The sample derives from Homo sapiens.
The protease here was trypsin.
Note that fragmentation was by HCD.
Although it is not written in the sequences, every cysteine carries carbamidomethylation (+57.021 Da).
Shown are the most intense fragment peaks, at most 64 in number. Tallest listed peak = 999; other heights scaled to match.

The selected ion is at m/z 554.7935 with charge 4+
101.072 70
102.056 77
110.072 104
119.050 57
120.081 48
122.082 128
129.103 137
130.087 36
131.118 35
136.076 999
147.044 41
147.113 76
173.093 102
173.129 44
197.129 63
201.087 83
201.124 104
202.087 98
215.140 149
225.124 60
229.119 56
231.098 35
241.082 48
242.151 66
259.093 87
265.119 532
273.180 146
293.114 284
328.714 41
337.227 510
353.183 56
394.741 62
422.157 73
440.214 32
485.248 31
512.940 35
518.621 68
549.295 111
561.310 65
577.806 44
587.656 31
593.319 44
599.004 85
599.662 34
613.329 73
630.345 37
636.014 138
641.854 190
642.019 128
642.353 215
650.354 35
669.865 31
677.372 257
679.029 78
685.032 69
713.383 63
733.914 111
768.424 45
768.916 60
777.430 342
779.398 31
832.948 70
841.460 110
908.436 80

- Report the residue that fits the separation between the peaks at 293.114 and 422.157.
  The step is 129.043; glutamate (E) has residue mass 129.043 and matches it.

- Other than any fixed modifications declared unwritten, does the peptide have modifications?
  No modification to report.

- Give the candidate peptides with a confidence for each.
  YEELQSLAGKHGDDLRRTK
ID confidence: very strong, 99%
Close rivals: nothing close

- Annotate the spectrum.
  136.076	imm(Y)
265.119	a2
337.227	y5 2+
777.430	y14 2+
293.114	b2
677.372	y12 2+
642.353	y17 3+ isotope
641.854	y11 2+
129.103	y1-H2O
642.019	y17 3+
733.914	y13 2+
549.295	y9 2+
841.460	y15 2+
201.124	internal SL
110.072	imm(H)
259.093	internal EE
599.004	y16 3+
102.056	imm(E)
147.113	y1
422.157	b3
101.072	imm(Q)
832.948	y15-NH3 2+
685.032	y18 3+
518.621	y14 3+
242.151	internal LQ
561.310	y15 3+
394.741	y6 2+
768.916	y14-NH3 2+
229.119	internal DL
241.082	internal EE-H2O
768.424	y14-H2O 2+
173.129	internal SL-CO
328.714	y5-NH3 2+
130.087	y1-NH3
231.098	internal EE-CO

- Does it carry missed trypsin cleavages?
  3 skipped, after K10, R16 and R17.

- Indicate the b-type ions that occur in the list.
  b2 and b3.

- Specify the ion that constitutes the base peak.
  The peak at m/z 136.076 comes from imm(Y), that is, the immonium ion of tyrosine.

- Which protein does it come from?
  Keratin, type II cytoskeletal 8 (KRT8, P05787), residues 286 to 304.